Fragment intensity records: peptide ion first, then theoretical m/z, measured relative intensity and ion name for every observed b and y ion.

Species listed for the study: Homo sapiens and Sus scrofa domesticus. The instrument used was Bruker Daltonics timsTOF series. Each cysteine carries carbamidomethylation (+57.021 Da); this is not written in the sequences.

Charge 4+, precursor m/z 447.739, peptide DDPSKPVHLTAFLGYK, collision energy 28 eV
231.061 66 b2
310.176 66 y2
328.114 54 b3
367.198 76 y3
400.221 94 y7++
438.714 92 b8++
480.282 71 y4
525.293 65 y9++
545.780 88 b10++
627.350 94 y5
711.375 49 b13++
730.917 100 y13++
739.362 86 b7
799.435 26 y7
876.421 48 b8
912.519 11 y8

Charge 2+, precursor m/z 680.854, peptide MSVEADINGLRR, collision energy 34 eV
447.191 100 b4
633.255 51 b6
728.453 26 y6
746.339 67 b7
843.480 52 y7
860.382 12 b8
1142.628 69 y10

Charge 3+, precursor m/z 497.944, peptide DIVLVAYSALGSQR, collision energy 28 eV
229.118 64 b2
328.187 60 b3
447.231 100 y4
560.315 46 y5
611.376 59 b6
631.352 67 y6
718.384 48 y7
881.448 62 y8
952.485 34 y9

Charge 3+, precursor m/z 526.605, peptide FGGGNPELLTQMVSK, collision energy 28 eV
262.119 64 b3
319.140 46 b4
333.213 61 y3
433.183 62 b5
464.254 55 y4
530.236 61 b6
573.315 100 y10++
592.312 9 y5
659.278 74 b7
693.360 89 y6
772.362 23 b8
806.444 45 y7
919.528 50 y8

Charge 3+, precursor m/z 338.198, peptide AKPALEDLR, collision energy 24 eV
288.203 77 y2
297.192 39 b3
368.229 44 b4
403.230 45 y3
481.313 26 b5
532.273 100 y4
645.357 55 y5
716.394 33 y6
813.446 35 y7

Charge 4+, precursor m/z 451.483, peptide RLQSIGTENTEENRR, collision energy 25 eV
398.251 69 b3
459.723 63 y7++
485.283 75 b4
574.768 77 y9++
598.367 25 b5
603.279 100 y10++
655.389 31 b6
703.337 32 y12++
703.348 30 y5